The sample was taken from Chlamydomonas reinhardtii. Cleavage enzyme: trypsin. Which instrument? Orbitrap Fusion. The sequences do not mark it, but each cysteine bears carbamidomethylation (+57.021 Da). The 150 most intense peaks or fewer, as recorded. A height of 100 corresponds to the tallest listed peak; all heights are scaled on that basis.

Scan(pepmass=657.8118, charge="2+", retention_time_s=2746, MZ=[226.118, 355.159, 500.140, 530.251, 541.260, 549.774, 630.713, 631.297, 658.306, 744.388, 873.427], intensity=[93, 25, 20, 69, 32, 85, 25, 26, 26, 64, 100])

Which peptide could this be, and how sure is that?
TDPQELTPEER
P(correct): 0.99
Close rivals: nothing close

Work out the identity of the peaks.
m/z 226.118: internal PQ
m/z 355.159: internal PQE
m/z 530.251: y4
m/z 541.260: y9-NH3++
m/z 549.774: y9++
m/z 631.297: y5
m/z 744.388: y6
m/z 873.427: y7

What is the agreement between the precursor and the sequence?
Computed m/z 657.8122, giving -0.7 ppm error.

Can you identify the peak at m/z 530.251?
Peak m/z 530.251 -> y4: the last 4 residues (PEER), charge 1+.

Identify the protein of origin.
Formate--tetrahydrofolate ligase (CHLRE_13g566000v5, A0A2K3CZE0), residues 206 to 216.